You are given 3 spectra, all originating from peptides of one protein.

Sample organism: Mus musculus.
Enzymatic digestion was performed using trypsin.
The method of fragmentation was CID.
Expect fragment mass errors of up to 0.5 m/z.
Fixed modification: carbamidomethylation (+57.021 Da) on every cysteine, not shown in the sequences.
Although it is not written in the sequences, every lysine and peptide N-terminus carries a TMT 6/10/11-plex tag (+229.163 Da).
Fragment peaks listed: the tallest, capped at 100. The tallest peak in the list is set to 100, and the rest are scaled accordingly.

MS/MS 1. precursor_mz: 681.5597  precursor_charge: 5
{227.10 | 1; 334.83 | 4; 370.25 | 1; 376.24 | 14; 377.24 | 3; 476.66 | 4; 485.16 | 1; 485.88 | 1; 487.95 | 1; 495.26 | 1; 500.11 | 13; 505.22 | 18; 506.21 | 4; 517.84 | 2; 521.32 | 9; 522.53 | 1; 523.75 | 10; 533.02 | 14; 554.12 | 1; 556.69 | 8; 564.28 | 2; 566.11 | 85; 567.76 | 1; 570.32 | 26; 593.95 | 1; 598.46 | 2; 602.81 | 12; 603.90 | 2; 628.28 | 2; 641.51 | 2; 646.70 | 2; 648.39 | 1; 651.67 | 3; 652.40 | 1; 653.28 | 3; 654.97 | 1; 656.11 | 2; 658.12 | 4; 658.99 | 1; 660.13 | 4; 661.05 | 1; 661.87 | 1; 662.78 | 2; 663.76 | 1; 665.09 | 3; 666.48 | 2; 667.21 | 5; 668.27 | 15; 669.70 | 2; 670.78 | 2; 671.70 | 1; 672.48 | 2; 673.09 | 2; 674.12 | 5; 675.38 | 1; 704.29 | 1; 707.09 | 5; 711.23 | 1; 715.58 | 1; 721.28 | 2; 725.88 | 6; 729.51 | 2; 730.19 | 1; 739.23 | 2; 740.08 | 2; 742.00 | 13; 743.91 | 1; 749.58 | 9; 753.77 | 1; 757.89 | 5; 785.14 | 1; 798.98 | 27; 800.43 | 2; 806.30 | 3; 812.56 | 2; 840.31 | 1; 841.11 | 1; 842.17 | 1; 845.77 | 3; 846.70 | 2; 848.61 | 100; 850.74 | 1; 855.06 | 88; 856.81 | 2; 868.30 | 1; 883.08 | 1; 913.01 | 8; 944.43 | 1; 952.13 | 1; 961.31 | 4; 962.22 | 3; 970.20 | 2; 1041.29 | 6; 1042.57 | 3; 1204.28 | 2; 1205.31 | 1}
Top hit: AALAGGTTM(ox)IIDHVVPEPESSLTEAYEK
Estimated probability: 0.99
Ion assignments:
- 334.83: y3++
- 376.24: y1
- 377.24: y1 M+1
- 505.22: y2
- 506.21: y2 M+1
- 668.27: y3
- 721.28: y4-H2O
- 739.23: y4
- 742.00: y11++
- 749.58: b13++
- 798.98: b14++
- 806.30: y12++
- 848.61: b15++
- 855.06: y13++

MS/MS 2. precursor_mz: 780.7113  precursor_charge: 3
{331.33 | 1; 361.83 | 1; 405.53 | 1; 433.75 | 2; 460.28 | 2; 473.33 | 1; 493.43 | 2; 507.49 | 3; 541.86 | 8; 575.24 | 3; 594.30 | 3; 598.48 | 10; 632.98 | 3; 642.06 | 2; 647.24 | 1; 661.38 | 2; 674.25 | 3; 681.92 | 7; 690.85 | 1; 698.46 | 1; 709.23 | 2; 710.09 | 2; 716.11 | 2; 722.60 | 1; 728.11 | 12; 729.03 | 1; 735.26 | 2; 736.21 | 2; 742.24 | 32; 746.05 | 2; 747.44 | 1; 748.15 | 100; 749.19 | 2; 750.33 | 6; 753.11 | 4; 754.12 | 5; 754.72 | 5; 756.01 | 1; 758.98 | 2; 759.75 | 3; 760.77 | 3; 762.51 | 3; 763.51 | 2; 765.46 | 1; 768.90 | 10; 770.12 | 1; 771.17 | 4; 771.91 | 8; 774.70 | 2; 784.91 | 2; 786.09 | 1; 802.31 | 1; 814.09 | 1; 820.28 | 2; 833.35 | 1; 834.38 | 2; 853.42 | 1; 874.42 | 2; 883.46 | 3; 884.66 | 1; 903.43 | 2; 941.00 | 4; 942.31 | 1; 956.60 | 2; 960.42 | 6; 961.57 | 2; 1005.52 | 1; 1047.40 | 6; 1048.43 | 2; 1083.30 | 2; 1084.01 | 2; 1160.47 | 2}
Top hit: NLHQSGFS(ph)LSGTQVDEGVR
Estimated probability: 0.95
Ion assignments:
- 460.28: y4
- 541.86: b8-H3PO4++
- 575.24: y5
- 594.30: b3
- 598.48: b9-H3PO4++
- 642.06: b10-H3PO4++
- 674.25: y6
- 748.15: precursor-H3PO4+++
- 883.46: b14++
- 903.43: y8
- 941.00: b15++
- 960.42: y9
- 961.57: y9 M+1
- 1047.40: y10
- 1048.43: y10 M+1

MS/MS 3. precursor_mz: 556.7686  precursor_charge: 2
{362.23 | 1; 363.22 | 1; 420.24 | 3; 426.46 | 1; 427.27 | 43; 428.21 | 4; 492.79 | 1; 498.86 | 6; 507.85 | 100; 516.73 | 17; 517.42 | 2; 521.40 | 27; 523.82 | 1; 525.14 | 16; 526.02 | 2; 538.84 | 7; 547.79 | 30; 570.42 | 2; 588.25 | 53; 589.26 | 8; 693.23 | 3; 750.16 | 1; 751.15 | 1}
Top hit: GGT(ph)PAGSTR
Estimated probability: 0.99
Ion assignments:
- 420.24: y4
- 427.27: b3-H3PO4
- 428.21: b3-H3PO4 M+1
- 507.85: precursor-H3PO4++
- 525.14: b3
- 526.02: b3 M+1
- 547.79: precursor-H2O++
- 570.42: y6-H2O
- 588.25: y6
- 589.26: y6 M+1
- 693.23: b5

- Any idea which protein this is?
  Dihydropyrimidinase-related protein 3 (Dpysl3, Q62188).

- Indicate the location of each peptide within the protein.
  AALAGGTTMIIDHVVPEPESSLTEAYEK (95-122), GGTPAGSTR (512-520), NLHQSGFSLSGTQVDEGVR (532-550).

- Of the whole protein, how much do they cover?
  They cover 10% of the protein, 56 of its 570 residues.